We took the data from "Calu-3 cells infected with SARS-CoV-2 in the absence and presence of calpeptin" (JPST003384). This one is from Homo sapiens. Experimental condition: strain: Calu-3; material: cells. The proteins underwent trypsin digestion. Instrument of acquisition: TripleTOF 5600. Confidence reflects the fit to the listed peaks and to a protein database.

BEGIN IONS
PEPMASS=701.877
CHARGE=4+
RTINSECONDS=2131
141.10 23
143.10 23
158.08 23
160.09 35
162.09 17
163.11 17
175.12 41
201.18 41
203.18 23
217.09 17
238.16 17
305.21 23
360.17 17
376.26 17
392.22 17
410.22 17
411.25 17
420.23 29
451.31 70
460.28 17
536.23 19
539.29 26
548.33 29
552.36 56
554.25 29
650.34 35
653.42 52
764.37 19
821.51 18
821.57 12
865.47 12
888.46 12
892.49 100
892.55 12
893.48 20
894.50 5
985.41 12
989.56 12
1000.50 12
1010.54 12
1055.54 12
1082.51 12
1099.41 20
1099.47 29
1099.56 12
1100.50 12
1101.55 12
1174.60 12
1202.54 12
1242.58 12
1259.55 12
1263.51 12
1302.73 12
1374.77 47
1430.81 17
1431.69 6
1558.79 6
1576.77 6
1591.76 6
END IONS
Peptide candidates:
1. [iTRAQ8plex]-ATASEQPLAQEPPASGGSPATTK[iTRAQ8plex]: 0.90
Theoretical neutral mass: 2803.4813 Da
Cleavages seen: 6 of 22
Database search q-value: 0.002
Protein match: Ladinin-1 (LAD1, O00515)
Residues: 284-306
Order taken from the database: A1-A3, S4-E11, P12-S18, P19-A20
Ions assigned: 451.31 (y1), 552.36 (y2), 653.42 (y3), 1374.77 (y12), 548.33 (b3), 821.51 (y5), 411.25 (y5²⁺)